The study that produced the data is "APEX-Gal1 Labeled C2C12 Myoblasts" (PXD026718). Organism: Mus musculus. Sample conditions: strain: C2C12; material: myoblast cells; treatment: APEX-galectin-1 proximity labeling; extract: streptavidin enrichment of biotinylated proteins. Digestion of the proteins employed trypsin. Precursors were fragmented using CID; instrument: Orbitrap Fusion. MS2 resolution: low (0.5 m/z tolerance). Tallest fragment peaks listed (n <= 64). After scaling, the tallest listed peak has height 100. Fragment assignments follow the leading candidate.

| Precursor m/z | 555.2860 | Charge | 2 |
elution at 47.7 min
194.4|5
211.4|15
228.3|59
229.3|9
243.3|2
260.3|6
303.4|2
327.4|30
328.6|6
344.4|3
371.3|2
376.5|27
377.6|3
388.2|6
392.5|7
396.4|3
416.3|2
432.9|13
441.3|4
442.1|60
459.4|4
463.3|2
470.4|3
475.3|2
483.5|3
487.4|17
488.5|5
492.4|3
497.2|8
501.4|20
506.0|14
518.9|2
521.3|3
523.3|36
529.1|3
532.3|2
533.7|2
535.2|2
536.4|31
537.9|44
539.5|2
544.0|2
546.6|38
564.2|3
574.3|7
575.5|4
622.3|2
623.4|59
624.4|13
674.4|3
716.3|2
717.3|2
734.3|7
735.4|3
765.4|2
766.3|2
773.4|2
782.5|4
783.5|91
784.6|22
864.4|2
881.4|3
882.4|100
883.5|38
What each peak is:
| m/z | ion |
|---|---|
| 376.5 | y1 +K[TMT6plex] |
| 536.4 | y2 +C[Carbamidomethyl] |
| 623.4 | y3 +S |
| 783.5 | y4 +C[Carbamidomethyl] |
| 392.5 | y4 2+ |
| 882.4 | y5 +V |
| 442.1 | y5 2+ |
| 506.0 | y6 2+ +Q |
| 228.3 | b2 +VQ |
| 327.4 | b3 +V |
| 487.4 | b4 +C[Carbamidomethyl] |
| 574.3 | b5 +S |
| 734.3 | b6 +C[Carbamidomethyl] |
| 432.9 | y5-H2O 2+ |
| 211.4 | b2-NH3 |
| 470.4 | b4-NH3 |
| 717.3 | b6-NH3 |
| 459.4 | a4 |
| 546.6 | parent-H2O 2+ |
| 377.6 | y1 13C |
| 488.5 | b4 13C |
| 624.4 | y3 13C |
| 735.4 | b6 13C |
| 784.6 | y4 13C |
| 883.5 | y5 13C |
Proposed peptide: VQVC[Carbamidomethyl]SC[Carbamidomethyl]K[TMT6plex]
How sure: almost certain, 99%
Chemical formula: C42[13C]4H81N12[15N]O14S2; Calculated monoisotopic mass: 1108.5572 Da; Mass error: +0.2 ppm; Source protein: Cadherin-13 (Cdh13, Q9WTR5); Protein positions: 677-683; Precursor neutral mass: 1108.557 Da